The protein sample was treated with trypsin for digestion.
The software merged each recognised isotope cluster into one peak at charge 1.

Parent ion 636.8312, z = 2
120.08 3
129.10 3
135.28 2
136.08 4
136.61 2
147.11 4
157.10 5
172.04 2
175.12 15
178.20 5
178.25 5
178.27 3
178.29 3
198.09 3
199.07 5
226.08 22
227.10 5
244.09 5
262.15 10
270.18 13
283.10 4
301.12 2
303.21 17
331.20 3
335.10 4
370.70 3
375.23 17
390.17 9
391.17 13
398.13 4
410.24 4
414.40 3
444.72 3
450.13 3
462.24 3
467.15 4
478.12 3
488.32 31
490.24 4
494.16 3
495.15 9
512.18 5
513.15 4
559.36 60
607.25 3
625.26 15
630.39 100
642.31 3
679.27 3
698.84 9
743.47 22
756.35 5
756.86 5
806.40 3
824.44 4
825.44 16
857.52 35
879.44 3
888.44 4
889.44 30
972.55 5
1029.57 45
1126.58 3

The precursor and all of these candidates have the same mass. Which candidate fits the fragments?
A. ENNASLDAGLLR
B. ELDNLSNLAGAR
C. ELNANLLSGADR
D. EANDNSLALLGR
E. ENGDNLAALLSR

E
Matched b and y fragment ions: 3 for A, 1 for B, 1 for C, 1 for D and 12 for E.

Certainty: 99%
Identified fragments:
ion	m/z
y1	175.12
y2	262.15
y3	375.23
y4	488.32
y5	559.36
y6	630.39
y7	743.47
y8	857.52
y9	972.55
y10	1029.57
b2	244.09
b3	301.12
y11-17	1126.58
b2-18	226.08
b3-18	283.10
b4-18	398.13
b5-18	512.18
b5-17	513.15
b6-18	625.26